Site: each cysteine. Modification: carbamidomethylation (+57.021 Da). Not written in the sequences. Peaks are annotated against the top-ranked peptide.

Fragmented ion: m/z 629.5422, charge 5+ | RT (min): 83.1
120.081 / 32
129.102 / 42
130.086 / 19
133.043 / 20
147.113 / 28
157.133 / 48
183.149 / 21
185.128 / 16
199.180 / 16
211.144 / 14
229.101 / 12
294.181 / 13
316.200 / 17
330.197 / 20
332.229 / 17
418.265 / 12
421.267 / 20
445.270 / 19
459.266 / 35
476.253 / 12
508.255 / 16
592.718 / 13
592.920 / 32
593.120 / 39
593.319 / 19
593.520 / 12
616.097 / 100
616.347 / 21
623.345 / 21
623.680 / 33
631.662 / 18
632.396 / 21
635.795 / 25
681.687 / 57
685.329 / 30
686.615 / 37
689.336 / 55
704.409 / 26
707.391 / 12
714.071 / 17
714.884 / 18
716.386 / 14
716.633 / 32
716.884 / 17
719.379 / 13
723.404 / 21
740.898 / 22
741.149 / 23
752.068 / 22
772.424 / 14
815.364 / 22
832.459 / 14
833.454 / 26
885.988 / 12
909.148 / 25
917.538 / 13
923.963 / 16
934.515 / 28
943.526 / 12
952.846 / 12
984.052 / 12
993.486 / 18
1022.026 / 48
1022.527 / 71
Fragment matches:
y1-18 129.102
y1-17 130.086
immonium C(cam) 133.043
y1 147.113
a2 157.133
b2 185.128
y3 332.229
y28^5 592.718
y28^5 13C 592.920
y28^5 13C2 593.120
y28^5 13C3 593.319
y19^3 681.687
y6 704.409
y20^3 719.379
y7 833.454
y17^2 923.963
y8 993.486
y19^2 1022.026
y19^2 13C 1022.527
Rank 1: ALPPGVKPMPLPVNARLGGGEVCEMQIGKK
Confidence: probable
Next best: -
Modified residues: only the fixed ones | Molecular formula: C138H235N39O38S3 | Calculated monoisotopic mass: 3142.6817 Da | Error: -2.3 ppm | Share of listed intensity explained: 36% | Backbone bonds with an ion: 9 of 29 | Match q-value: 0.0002 | Source protein: RE1-silencing transcription factor-like isoform X4 (LOC113493546, A0A7E5VGK3) | Residues: 929-958 | Order not shown by the fragments: A1-L2, P3-P10, P12-V13, N14-V22, M25-I27, G28-K29

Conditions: Organism of origin: Trichoplusia ni. Sample details: strain: High Five cells; material: purified recombinant human UBR4/KCMF1/CALM1 complex with copurified insect proteins; extract: HisTrap affinity and size-exclusion purification. Enzymatic digestion was performed using trypsin. Acquisition: HCD on Orbitrap Exploris 480.